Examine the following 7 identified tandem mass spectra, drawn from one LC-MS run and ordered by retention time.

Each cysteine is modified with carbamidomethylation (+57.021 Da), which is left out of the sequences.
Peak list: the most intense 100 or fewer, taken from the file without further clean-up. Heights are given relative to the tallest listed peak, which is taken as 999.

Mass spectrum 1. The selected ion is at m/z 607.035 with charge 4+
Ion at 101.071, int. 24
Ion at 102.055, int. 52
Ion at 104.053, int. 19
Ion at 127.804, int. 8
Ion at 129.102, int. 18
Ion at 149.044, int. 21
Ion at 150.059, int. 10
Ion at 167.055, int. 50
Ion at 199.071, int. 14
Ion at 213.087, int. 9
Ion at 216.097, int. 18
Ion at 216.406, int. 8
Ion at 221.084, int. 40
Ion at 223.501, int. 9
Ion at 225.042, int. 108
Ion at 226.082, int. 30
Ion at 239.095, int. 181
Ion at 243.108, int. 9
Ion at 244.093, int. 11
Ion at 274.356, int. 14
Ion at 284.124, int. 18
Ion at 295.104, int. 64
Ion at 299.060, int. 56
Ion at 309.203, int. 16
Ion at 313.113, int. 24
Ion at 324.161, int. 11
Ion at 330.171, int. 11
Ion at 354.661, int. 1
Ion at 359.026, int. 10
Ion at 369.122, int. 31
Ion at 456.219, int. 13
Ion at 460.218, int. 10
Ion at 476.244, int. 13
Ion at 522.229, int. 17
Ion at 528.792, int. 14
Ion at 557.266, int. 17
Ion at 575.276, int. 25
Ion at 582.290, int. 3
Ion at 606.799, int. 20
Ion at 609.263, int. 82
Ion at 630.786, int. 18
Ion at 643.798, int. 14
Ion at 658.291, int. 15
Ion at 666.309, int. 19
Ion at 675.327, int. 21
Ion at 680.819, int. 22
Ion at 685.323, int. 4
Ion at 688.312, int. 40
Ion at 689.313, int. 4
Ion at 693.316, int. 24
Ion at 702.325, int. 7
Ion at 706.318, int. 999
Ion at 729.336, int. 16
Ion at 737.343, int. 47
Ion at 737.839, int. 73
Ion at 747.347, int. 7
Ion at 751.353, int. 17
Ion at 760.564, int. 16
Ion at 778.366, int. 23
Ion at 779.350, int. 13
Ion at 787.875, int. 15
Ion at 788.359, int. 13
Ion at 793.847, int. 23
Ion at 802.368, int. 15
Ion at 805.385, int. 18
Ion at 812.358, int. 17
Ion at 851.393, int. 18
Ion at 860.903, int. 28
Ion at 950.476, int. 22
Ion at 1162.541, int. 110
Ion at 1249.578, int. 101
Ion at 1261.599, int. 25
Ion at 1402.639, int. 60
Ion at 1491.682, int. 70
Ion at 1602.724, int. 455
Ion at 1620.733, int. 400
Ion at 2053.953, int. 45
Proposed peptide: ENQSPDAKHRDAAAEVPSRDTM
Conf.: 90%
Annotation: imm Q = 101.071, a1 = 102.055, imm M = 104.053, y1 = 150.059, int. PD = 213.087, a2 = 216.097, b2-H2O = 226.082, int. NQ = 243.108, b2 = 244.093, int. PDA = 284.124, int. PSRD = 456.219, int. SRDT = 460.218, y4 = 522.229, int. PSRDT = 557.266, b10²⁺ = 582.290, y5 = 609.263, b11-H2O²⁺ = 630.786, b12-H2O²⁺ = 666.309, y19³⁺ = 685.323, y6-H2O = 688.312, y6-H2O 13C = 689.313, b13-NH3²⁺ = 702.325, y6 = 706.318, b14-H2O²⁺ = 737.343, b14-NH3²⁺ = 737.839, y14²⁺ = 778.366, y7-NH3 = 788.359, b15-NH3²⁺ = 802.368, y7 = 805.385, b16-H2O²⁺ = 851.393, b13-H2O = 1402.639, b14 = 1491.682, b15-H2O = 1602.724, b15 = 1620.733, y19 = 2053.953

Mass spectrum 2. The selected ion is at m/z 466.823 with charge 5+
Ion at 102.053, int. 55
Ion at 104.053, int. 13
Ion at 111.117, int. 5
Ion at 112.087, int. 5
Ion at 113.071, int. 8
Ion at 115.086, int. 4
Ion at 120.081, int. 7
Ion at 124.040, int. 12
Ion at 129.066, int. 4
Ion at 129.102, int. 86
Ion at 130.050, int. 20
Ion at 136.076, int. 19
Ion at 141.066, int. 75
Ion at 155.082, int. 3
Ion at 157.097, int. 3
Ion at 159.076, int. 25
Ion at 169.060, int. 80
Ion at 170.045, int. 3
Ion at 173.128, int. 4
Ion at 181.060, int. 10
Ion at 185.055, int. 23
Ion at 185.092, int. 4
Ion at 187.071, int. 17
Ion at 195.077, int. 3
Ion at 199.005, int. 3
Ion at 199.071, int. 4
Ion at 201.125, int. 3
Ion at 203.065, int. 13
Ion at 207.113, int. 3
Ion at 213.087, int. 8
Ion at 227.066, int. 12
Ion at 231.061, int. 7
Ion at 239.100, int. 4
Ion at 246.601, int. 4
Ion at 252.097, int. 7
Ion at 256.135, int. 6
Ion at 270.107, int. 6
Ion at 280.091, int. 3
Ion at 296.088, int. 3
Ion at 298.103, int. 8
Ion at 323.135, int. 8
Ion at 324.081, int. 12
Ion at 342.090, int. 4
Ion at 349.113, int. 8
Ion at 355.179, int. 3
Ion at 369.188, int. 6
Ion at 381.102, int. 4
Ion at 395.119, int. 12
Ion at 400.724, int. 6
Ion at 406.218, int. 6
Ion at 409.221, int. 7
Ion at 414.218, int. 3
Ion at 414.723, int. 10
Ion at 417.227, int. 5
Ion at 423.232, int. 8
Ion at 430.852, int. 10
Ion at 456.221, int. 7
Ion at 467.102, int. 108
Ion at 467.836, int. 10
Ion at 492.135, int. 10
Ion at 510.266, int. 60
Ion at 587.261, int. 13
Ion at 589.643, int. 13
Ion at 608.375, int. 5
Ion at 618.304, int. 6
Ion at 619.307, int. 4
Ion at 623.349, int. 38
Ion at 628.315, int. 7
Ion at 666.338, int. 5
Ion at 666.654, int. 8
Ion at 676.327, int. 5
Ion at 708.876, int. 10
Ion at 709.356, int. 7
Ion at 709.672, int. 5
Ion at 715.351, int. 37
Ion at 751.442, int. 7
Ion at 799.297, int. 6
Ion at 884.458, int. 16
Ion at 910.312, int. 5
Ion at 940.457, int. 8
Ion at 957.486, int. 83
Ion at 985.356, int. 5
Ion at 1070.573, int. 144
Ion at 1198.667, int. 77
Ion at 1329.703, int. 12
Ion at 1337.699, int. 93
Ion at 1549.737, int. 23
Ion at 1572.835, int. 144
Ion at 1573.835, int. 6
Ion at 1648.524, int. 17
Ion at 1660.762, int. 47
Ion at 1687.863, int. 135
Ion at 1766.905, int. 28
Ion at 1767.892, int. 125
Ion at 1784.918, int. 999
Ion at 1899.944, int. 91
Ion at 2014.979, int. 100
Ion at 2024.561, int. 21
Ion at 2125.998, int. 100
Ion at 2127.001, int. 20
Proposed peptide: EGEDDPDRSMKLSFRTRAYG
Conf.: 99%
Annotation: a1 = 102.053, imm M = 104.053, imm R-NH3 = 112.087, imm F = 120.081, imm Y = 136.076, a2 = 159.076, b2-H2O = 169.060, int. LS-CO = 173.128, int. DP-CO = 185.092, b2 = 187.071, int. LS = 201.125, int. DD-CO = 203.065, int. DP = 213.087, int. DD = 231.061, y2 = 239.100, b3-H2O = 298.103, int. PDR = 369.188, int. PDRS = 456.221, int. PDRSM = 587.261, y12²⁺ = 708.876, y18³⁺ = 715.351, y15-NH3²⁺ = 884.458, y8-NH3 = 940.457, y8 = 957.486, y9 = 1070.573, y10 = 1198.667, y11 = 1329.703, y13 = 1572.835, y13 13C = 1573.835, y14 = 1687.863, y15-H2O = 1766.905, y15-NH3 = 1767.892, y15 = 1784.918, y16 = 1899.944, y17 = 2014.979, y18-H2O = 2125.998, y18-H2O 13C = 2127.001

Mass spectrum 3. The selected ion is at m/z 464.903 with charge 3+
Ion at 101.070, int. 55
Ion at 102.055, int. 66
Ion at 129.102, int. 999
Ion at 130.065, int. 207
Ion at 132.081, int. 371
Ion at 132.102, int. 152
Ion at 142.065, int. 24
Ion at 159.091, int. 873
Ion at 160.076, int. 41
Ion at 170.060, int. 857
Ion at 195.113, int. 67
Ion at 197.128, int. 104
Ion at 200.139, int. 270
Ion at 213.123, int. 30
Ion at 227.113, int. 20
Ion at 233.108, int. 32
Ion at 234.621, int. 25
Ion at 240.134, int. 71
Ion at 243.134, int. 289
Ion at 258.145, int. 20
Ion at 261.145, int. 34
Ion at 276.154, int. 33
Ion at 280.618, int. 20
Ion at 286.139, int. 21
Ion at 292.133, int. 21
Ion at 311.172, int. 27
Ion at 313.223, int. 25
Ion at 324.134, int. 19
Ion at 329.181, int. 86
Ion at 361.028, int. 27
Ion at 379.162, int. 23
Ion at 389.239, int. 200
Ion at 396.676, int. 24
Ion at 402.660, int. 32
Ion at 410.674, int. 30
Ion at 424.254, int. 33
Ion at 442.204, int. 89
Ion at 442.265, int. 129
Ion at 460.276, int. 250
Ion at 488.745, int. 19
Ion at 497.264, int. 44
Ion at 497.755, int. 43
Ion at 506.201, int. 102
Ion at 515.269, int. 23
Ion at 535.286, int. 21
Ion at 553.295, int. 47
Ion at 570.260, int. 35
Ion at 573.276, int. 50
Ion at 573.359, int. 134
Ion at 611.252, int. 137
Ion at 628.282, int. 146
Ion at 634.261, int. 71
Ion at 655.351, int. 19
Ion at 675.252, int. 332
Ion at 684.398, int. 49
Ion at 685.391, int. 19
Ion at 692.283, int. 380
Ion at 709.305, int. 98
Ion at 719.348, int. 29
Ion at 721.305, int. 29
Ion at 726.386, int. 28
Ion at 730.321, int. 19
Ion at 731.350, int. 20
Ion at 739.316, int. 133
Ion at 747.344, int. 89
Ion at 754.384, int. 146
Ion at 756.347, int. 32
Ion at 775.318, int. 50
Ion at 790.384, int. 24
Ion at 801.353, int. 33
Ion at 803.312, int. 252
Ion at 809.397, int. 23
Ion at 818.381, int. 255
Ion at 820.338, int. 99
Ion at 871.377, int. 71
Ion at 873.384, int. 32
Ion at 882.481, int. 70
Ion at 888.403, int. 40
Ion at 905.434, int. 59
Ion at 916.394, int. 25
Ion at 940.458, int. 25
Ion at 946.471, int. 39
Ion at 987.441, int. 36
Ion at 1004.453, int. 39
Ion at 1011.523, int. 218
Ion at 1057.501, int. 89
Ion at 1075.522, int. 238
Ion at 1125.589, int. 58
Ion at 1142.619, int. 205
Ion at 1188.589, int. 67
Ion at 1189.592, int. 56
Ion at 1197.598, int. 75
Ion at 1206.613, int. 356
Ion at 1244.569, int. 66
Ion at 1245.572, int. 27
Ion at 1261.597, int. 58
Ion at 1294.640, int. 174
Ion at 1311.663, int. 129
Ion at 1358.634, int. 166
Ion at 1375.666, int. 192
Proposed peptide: WSRM[Oxidation]DQLAKEL
Conf.: 90%
Annotation: imm Q = 101.070, imm E = 102.055, y1 = 132.102, imm W = 159.091, y2-H2O = 243.134, y2 = 261.145, b4-NH3²⁺ = 280.618, int. AKE-H2O = 311.172, int. LAK = 313.223, int. AKE = 329.181, y3 = 389.239, b6²⁺ = 410.674, y4-H2O = 442.265, y4 = 460.276, int. SRM[Oxidation]D = 506.201, y5 = 573.359, b5-CH4SO = 628.282, b5-NH3 = 675.252, y6-NH3 = 684.398, y6-NH3 13C = 685.391, b5 = 692.283, b6-CH4SO = 756.347, b6-NH3 = 803.312, b6 = 820.338, b7-NH3 = 916.394, b8-CH4SO = 940.458, b8-NH3 = 987.441, b8 = 1004.453, y10-CH4SO = 1142.619, y10-H2O = 1188.589, y10-H2O 13C = 1189.592, b10-CH4SO = 1197.598, y10 = 1206.613, b10-NH3 = 1244.569, b10-NH3 13C = 1245.572, b10 = 1261.597

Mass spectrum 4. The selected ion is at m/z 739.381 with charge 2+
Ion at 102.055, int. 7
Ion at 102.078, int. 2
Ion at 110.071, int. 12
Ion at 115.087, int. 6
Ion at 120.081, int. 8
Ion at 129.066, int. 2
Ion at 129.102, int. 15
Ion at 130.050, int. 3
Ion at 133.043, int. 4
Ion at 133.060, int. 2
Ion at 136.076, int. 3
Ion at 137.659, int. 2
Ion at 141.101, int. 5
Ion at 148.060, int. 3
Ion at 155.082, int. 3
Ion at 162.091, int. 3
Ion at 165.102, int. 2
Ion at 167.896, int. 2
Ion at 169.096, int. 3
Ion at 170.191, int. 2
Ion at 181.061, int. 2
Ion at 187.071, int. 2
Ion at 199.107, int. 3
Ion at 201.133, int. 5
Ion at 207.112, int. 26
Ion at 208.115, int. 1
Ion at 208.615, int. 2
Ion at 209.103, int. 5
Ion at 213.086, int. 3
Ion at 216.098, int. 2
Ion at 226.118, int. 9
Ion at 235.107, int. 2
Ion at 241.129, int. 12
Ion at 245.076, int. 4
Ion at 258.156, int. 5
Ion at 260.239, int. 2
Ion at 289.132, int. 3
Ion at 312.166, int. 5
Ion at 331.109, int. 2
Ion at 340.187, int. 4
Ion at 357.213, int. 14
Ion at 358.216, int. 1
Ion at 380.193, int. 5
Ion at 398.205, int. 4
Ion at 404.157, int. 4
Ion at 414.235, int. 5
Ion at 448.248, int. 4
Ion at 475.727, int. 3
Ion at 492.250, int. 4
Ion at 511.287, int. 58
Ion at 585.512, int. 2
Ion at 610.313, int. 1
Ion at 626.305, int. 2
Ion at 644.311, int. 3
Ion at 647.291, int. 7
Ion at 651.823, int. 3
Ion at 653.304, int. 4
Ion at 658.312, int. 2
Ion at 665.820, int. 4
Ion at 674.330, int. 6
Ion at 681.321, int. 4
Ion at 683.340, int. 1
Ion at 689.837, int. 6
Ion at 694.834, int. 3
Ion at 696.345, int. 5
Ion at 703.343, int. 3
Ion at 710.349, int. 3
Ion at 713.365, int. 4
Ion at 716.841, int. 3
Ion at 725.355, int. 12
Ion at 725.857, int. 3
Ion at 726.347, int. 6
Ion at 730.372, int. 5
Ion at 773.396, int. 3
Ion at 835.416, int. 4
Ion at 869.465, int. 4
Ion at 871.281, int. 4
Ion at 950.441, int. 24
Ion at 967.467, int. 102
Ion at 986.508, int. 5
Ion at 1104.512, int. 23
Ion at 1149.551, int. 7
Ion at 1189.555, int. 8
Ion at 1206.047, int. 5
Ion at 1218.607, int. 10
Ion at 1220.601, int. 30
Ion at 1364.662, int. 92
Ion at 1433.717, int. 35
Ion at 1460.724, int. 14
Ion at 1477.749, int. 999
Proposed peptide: TRAYGFRDPGPQL
Conf.: 90%
Annotation: imm F = 120.081, imm Y = 136.076, b2-NH3 = 241.129, b2 = 258.156, b3-NH3 = 312.166, y3-NH3 = 340.187, y3 = 357.213, y3 13C = 358.216, y4 = 414.235, b8-NH3²⁺ = 475.727, b4 = 492.250, y5 = 511.287, y6 = 626.305, b6 = 696.345, p-H2O²⁺ = 730.372, b7-NH3 = 835.416, b8-NH3 = 950.441, b8 = 967.467, y9 = 986.508, b10-NH3 = 1104.512, y10 = 1149.551, b11 = 1218.607, y11 = 1220.601, p = 1477.749

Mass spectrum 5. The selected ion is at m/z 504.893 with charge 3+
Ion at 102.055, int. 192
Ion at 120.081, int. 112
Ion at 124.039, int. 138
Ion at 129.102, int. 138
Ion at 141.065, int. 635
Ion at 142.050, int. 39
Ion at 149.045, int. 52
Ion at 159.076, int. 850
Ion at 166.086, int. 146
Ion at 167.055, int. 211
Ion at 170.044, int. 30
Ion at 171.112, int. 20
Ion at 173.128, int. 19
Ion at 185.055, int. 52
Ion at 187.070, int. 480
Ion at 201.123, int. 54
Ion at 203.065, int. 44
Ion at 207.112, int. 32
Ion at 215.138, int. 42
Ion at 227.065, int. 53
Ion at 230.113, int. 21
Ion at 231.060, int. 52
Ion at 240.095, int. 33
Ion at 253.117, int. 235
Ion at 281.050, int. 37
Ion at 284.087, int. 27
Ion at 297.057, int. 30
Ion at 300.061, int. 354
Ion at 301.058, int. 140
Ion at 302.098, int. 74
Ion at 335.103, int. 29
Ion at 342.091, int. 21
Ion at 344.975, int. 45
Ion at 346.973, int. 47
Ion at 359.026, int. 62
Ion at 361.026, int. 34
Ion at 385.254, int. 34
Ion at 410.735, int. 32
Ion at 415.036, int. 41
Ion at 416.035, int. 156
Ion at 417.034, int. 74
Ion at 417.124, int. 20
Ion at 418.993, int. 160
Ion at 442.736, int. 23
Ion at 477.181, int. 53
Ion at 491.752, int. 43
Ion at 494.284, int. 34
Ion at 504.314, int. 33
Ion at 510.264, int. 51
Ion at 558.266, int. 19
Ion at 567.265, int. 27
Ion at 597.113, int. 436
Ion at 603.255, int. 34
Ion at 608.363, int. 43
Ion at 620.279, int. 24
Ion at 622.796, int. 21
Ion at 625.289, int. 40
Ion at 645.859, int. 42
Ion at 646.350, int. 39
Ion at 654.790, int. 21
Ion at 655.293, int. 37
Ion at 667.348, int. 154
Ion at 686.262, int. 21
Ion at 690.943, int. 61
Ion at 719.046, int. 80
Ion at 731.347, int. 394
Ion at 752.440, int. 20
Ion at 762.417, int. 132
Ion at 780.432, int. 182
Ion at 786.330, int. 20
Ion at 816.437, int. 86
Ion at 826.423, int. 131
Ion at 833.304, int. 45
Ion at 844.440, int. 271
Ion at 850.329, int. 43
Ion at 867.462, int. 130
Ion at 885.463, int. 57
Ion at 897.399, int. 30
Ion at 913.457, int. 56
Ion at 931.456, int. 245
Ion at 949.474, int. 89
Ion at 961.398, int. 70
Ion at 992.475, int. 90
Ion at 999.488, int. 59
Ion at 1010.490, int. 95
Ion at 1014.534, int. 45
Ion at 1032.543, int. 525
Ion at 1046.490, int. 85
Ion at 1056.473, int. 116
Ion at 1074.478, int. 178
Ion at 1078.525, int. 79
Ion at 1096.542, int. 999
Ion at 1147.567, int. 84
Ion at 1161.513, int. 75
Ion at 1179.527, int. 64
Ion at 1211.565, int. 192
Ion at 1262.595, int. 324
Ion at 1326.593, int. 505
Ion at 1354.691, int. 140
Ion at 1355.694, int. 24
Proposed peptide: GEDDPDRSM[Oxidation]KLSF
Conf.: 99%
Annotation: imm E = 102.055, imm F = 120.081, a2 = 159.076, y1 = 166.086, b2 = 187.070, y2 = 253.117, b3-H2O = 284.087, b3 = 302.098, y7-CH4SO²⁺ = 410.735, b4 = 417.124, y7²⁺ = 442.736, int. PDRSM[Oxidation] = 603.255, y11-H2O²⁺ = 654.790, y11-NH3²⁺ = 655.293, int. PDRSM[Oxidation]K = 731.347, y8 = 999.488, y9-CH4SO = 1032.543, y9-H2O = 1078.525, y9 = 1096.542, y10-CH4SO = 1147.567, y10 = 1211.565, y11-CH4SO = 1262.595, y11 = 1326.593

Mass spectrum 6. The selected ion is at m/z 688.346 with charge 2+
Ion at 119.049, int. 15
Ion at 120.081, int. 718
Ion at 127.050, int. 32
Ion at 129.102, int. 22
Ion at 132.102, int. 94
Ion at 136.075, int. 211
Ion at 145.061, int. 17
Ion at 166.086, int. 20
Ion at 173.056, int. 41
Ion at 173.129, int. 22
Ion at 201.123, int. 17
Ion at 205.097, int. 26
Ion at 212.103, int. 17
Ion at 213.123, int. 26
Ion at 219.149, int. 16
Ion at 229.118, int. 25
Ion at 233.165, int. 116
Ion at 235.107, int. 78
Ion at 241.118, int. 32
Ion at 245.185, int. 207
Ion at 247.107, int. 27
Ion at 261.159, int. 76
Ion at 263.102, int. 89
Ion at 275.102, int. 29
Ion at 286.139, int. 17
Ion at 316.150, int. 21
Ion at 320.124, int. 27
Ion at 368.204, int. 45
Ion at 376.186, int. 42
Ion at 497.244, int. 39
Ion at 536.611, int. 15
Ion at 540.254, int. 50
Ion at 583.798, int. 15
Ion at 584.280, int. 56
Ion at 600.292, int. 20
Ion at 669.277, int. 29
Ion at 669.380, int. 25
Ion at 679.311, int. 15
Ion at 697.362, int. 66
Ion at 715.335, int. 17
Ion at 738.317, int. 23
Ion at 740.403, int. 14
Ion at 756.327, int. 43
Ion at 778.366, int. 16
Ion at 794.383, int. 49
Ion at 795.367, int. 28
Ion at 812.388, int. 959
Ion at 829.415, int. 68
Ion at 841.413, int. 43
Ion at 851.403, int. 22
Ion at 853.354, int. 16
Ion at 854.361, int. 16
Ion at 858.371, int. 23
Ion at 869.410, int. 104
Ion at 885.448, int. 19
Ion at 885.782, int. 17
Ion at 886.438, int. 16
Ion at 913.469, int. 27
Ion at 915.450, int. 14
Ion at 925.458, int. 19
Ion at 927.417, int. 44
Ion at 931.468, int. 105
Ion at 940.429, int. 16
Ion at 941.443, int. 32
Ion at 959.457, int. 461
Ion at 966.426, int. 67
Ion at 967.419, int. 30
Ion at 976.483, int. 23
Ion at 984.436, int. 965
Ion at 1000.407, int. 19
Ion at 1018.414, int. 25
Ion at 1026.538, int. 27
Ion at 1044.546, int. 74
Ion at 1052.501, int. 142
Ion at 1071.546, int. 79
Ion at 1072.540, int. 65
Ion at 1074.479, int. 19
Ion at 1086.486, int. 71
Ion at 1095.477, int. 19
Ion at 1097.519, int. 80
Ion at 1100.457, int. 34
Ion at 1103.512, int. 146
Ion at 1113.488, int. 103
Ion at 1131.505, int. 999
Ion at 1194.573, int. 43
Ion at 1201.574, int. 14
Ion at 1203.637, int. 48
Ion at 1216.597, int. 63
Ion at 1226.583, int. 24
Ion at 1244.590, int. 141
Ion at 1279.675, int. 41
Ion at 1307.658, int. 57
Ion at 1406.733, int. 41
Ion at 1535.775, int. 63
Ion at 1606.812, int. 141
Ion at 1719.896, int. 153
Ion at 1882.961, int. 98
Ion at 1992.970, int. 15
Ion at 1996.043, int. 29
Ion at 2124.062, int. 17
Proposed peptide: GDPNRESLDFLL
Conf.: 99%
Annotation: imm F = 120.081, y1 = 132.102, a2 = 145.061, b2 = 173.056, int. SL-CO = 173.129, int. SL = 201.123, int. PN = 212.103, int. LD = 229.118, int. FL-CO = 233.165, int. DF-CO = 235.107, y2 = 245.185, int. FL = 261.159, int. DF = 263.102, int. SLD = 316.150, int. PNR = 368.204, int. LDF = 376.186, int. PNRE = 497.244, b5 = 540.254, int. PNRES = 584.280, int. PNRESL = 697.362, b7-H2O = 738.317, b7 = 756.327, a8 = 841.413, b8-H2O = 851.403, b8 = 869.410, b9-H2O = 966.426, b9-H2O 13C = 967.419, b9 = 984.436, a10 = 1103.512, b10-H2O = 1113.488, b10 = 1131.505, y10 = 1203.637, a11 = 1216.597, b11-H2O = 1226.583, b11 = 1244.590

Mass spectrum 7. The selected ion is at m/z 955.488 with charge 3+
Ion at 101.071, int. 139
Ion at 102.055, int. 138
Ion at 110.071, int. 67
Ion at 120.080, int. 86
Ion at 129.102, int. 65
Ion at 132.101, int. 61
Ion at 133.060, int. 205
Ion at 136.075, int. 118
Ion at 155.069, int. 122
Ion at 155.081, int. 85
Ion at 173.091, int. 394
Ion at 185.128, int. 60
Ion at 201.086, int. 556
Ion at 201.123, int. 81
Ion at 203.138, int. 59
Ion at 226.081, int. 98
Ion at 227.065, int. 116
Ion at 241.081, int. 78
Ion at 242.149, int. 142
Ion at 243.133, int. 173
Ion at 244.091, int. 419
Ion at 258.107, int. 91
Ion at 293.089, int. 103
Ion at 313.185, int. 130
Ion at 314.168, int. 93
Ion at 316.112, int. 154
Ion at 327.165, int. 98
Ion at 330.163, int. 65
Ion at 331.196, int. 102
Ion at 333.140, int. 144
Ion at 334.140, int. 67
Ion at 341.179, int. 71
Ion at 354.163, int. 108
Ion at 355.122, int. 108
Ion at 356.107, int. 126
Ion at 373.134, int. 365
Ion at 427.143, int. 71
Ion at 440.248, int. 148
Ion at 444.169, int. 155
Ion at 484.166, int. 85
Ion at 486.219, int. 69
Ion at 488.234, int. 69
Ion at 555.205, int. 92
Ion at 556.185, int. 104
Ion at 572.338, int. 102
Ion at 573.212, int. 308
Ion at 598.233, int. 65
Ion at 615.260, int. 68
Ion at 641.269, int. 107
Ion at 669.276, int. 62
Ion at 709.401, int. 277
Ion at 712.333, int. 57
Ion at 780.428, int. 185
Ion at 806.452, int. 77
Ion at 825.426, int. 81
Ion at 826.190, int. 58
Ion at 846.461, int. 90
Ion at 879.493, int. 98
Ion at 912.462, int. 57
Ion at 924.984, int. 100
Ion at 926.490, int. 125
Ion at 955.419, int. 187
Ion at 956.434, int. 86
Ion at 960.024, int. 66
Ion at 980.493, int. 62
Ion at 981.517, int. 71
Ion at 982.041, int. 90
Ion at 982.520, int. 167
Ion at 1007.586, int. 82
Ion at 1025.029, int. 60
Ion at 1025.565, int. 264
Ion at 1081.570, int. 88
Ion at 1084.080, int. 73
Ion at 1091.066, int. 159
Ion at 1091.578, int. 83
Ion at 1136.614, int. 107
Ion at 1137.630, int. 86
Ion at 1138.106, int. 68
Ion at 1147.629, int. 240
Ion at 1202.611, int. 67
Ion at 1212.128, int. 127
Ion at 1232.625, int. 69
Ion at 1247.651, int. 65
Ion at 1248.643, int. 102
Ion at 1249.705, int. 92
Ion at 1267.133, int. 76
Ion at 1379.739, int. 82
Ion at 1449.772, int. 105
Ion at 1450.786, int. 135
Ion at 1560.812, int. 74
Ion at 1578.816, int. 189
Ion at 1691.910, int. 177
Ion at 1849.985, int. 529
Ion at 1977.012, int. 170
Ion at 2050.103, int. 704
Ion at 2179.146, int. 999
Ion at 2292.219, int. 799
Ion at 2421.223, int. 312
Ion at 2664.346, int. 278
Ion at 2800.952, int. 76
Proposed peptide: QELARELERTSHQLQEAQQQLESL
Conf.: 90%
Annotation: a1 = 101.071, imm E = 102.055, imm H = 110.071, y1 = 132.101, y2-H2O = 201.123, b2-NH3 = 241.081, b2 = 258.107, y3-H2O = 330.163, b3-NH3 = 354.163, b14²⁺ = 846.461, b20²⁺ = 1202.611, y20²⁺ = 1212.128, y21²⁺ = 1247.651, b12 = 1450.786, b13-H2O = 1560.812, b13 = 1578.816, b14 = 1691.910

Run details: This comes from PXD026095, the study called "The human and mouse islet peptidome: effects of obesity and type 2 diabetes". Species listed for the study: Homo sapiens and Mus musculus. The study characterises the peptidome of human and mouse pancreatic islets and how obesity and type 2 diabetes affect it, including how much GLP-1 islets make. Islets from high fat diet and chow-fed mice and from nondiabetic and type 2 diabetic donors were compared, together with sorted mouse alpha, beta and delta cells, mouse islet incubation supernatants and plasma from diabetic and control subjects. The analysis was done without digesting the sample with a protease. Mass spectrometer: Q Exactive.